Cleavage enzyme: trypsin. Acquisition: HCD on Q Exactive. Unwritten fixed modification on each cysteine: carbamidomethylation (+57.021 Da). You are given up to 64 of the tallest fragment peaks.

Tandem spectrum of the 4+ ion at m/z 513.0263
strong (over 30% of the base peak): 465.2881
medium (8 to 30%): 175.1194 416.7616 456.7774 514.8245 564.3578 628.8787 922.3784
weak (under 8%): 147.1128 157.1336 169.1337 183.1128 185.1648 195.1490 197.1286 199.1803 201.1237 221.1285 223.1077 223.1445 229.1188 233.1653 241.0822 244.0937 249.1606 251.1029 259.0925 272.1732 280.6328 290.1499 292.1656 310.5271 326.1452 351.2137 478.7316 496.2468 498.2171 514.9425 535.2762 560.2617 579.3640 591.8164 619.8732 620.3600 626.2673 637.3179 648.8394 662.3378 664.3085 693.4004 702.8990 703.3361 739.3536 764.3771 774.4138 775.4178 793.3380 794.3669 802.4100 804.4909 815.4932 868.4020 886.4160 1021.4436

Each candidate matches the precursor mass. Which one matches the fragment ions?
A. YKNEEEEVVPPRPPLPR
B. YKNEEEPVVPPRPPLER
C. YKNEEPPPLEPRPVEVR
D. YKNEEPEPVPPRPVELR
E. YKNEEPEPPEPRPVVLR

(A)

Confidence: almost certain
Fragment matches: 465.2881 = y8 2+, 514.8245 = y9 2+, 564.3578 = y10 2+, 175.1194 = y1, 628.8787 = y11 2+, 416.7616 = y7 2+, 922.3784 = b7, 456.7774 = y8-NH3 2+, 579.3640 = y5, 310.5271 = y8 3+, 1021.4436 = b8, 693.4004 = y12 2+, 201.1237 = internal-EV-CO, 815.4932 = y7-NH3, 229.1188 = internal-EV, 793.3380 = b6, 259.0925 = internal-EE, 244.0937 = internal-NE, 620.3600 = y11-NH3 2+, 241.0822 = internal-EE-H2O, 169.1337 = internal-VP-CO, 351.2137 = internal-PPR, 197.1286 = internal-VP, 619.8732 = y11-H2O 2+, 292.1656 = b2, 272.1732 = y2